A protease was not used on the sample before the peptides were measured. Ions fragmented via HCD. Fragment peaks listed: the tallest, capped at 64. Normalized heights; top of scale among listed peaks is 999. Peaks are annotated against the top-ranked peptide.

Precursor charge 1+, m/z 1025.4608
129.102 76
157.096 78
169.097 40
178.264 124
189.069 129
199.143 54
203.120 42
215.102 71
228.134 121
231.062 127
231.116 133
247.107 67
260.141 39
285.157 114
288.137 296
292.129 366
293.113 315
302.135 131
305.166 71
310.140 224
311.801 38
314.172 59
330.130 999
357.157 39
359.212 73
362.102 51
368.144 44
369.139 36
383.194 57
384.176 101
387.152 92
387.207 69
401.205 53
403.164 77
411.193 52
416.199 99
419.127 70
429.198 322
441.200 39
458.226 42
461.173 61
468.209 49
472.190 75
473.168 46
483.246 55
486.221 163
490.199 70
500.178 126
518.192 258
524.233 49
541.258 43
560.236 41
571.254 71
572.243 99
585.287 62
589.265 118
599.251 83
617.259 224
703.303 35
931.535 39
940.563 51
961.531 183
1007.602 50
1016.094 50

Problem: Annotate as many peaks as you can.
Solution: {"231.062": "b2+", "285.157": "int(GVQ)", "288.137": "int(VMG)", "292.129": "y2-H2O+", "302.135": "a3+", "310.140": "y2+", "314.172": "int(DVV)", "330.130": "b3+", "387.207": "int(VVMG)", "401.205": "a4+", "416.199": "int(MGVQ)", "429.198": "b4+", "560.236": "b5+", "589.265": "a6+", "599.251": "b6-H2O+", "617.259": "b6+"}

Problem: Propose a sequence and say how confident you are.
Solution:
- DDVVMGVQY - 99%

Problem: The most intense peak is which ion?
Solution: m/z 330.130 represents b3+, namely the first 3 residues (DDV), charge 1+.

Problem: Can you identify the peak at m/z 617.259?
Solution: The ion observed at m/z 617.259 is b6+. It represents the first 6 residues (DDVVMG), charge 1+.

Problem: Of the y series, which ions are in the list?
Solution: y2.